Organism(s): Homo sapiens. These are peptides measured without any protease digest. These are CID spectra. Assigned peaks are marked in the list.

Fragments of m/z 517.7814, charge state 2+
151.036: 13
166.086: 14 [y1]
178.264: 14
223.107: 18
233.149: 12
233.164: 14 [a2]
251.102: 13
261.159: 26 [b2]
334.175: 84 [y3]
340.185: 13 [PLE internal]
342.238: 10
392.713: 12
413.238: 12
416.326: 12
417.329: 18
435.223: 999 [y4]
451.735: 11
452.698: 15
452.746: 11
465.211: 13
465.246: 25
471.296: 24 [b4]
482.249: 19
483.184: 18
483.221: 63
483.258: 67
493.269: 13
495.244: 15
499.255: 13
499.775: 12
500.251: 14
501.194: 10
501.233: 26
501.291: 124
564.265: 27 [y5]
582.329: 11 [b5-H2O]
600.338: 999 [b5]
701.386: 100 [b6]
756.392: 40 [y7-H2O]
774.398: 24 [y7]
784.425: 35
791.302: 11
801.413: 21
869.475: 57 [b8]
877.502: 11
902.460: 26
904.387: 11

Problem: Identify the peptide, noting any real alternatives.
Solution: IFPLETPAF
Posterior probability: 0.99

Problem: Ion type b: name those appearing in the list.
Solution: b2, b4, b5, b6 and b8.

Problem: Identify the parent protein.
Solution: GMP synthase [glutamine-hydrolyzing] (GMPS, P49915), residues 54 to 62.

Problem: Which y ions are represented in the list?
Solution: y1, y3, y4, y5 and y7.